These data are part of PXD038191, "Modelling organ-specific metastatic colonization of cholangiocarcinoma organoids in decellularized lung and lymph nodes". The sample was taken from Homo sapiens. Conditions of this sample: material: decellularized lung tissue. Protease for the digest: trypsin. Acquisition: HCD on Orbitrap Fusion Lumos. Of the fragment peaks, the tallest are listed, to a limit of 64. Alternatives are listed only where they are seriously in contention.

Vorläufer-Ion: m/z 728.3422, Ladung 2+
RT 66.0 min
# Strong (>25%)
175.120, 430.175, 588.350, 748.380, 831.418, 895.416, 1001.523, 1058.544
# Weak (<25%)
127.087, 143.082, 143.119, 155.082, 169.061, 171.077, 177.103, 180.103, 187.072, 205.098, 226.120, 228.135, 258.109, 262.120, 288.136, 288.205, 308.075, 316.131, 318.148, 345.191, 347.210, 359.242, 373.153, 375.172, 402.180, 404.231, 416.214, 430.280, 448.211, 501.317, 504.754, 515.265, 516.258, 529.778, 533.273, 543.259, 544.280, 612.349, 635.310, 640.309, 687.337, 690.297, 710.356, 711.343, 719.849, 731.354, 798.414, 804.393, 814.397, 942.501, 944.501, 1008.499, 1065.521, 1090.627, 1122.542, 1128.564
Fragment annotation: y7 at 748.38, y8-CH4SO at 831.42, y8 at 895.42, y6 at 588.35, y11-CH4SO at 1058.54, b5-H2O at 430.18, y1 at 175.12, y10-CH4SO at 1001.52, y11 at 1122.54, y3 at 359.24, y4 at 430.28, y5 at 501.32, b4-H2O at 373.15, y9-CH4SO at 944.50, y10 at 1065.52, b2 at 187.07, y8(2+) at 448.21, b6-H2O at 543.26, y2 at 288.21, b3-H2O at 316.13, y9 at 1008.50, int GFG at 262.12, b2-H2O at 169.06, int GGL at 228.14, b7-H2O at 690.30, int GF-CO at 177.10, int GGLM(ox) at 375.17, y8-CH4SO(2+) at 416.21, int GLM(ox) at 318.15, int GF at 205.10, int AA at 143.08, y9(2+) at 504.75, int M(ox)C(cam) at 308.08, y12(2+) at 635.31, y7-NH3 at 731.35
Candidate sequences:
1. EGFGGLM(ox)C(cam)SAAAIR | 0.99
Mods: oxidation on M7 and carbamidomethylation on C8 | Precursor mass error: +3.6 ppm | Matched intensity: 76% | Cleavages seen: 12 of 13 | Source protein: Laminin subunit beta-3 (LAMB3, Q13751) | Protein's organism: Homo sapiens | Observed mass: 1454.670 Da | Order not fixed by the main ion series: E1-G2